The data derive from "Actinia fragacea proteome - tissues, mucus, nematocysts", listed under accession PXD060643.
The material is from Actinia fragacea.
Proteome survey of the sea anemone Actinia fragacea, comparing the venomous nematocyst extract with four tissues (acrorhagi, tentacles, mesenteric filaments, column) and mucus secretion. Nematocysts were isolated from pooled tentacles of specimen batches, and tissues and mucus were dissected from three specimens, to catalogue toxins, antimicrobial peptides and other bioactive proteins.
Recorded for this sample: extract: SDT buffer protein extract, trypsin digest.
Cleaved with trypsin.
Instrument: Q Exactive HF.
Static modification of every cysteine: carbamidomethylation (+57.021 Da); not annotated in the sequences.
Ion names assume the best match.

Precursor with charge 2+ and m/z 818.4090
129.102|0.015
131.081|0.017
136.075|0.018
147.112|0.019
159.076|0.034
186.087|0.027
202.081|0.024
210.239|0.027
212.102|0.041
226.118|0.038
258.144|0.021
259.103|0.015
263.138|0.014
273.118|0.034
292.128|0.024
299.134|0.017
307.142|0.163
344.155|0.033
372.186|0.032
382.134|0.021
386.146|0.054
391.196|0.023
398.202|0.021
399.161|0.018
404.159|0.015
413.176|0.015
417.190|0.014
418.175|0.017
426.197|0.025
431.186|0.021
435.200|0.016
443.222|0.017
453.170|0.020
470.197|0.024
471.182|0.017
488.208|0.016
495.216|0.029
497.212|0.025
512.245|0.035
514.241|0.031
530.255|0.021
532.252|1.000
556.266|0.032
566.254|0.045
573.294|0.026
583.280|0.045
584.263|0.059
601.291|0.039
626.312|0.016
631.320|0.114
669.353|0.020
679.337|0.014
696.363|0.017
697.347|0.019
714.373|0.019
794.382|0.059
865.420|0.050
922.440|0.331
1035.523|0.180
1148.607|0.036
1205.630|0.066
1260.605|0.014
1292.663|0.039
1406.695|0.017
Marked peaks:
y1 147.112
y2 307.142
y3 435.200
y4 532.252
y5 631.320
y6 794.382
y7 865.420
y8 922.440
y9 1035.523
y10 1148.607
y11 1205.630
y12 1292.663
y13 1406.695
b2 159.076
b4 344.155
b5 431.186
b6 488.208
b7 601.291
b8 714.373
y1-H2O 129.102
y3-H2O 417.190
y3-NH3 418.175
y4-H2O 514.241
b3-H2O 212.102
b5-H2O 413.176
b6-H2O 470.197
b6-NH3 471.182
b7-H2O 583.280
b7-NH3 584.263
b8-H2O 696.363
b8-NH3 697.347
a2 131.081
a7 573.294
AN internal 186.087
NS internal 202.081
PQ internal 226.118
SGL internal 258.144
NSG internal 259.103
YV internal 263.138
SAN internal 273.118
GAY internal 292.128
NSGL internal 372.186
PQC internal 386.146
GAYV internal 391.196
Y immonium 136.075
Best match: ASANSGLIGAYVPQCK
Conf.: confident, 99%
Modifications: only the fixed ones
Theoretical neutral mass: 1634.8086 Da
Error: -3.2 ppm
Intensity explained: 87%
From protein: Equistatin (LOC116298417, A0A6P8I4D9)
Protein positions: 26-41